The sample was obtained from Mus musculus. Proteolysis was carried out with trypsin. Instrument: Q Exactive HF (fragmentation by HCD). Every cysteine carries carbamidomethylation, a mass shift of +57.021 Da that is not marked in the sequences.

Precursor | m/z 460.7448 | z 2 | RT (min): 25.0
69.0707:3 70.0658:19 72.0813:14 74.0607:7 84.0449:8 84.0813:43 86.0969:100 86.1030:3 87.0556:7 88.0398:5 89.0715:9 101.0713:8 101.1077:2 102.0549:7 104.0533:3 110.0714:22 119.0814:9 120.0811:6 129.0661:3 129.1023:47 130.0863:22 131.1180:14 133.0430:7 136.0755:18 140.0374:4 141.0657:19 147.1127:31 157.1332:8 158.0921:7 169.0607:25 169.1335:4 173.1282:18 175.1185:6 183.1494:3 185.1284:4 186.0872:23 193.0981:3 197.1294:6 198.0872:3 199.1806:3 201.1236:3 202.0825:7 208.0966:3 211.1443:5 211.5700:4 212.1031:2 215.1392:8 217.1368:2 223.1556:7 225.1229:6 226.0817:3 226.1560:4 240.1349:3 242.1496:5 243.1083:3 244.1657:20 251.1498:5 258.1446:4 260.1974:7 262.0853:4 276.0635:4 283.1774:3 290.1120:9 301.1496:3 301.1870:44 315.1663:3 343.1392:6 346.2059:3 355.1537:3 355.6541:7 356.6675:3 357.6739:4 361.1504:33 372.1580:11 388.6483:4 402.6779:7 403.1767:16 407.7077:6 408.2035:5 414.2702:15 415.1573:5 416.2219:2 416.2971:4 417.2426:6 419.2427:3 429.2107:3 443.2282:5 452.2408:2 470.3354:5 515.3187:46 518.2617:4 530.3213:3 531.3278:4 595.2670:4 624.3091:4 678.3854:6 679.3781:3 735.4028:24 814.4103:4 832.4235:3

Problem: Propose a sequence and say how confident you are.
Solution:
1. ANGYTLGPK (0.99)

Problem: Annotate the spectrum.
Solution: 70.0658: immonium P | 74.0607: immonium T | 84.0813: immonium K-NH3 | 86.0969: immonium L/I | 87.0556: immonium N | 101.1077: immonium K | 129.1023: y1-H2O | 130.0863: y1-NH3 | 136.0755: immonium Y | 147.1127: y1 | 158.0921: a2 | 169.0607: b2-NH3 | 186.0872: b2 | 197.1294: int. TL-H2O | 215.1392: int. TL | 226.0817: b3-NH3 | 226.1560: y2-H2O | 243.1083: b3 | 244.1657: y2 | 283.1774: y3-H2O | 301.1870: y3 | 414.2702: y4 | 416.2219: y8-H2O²⁺ | 515.3187: y5 | 678.3854: y6 | 735.4028: y7 | 832.4235: y8-NH3

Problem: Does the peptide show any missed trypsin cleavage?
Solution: Missed sites: 0.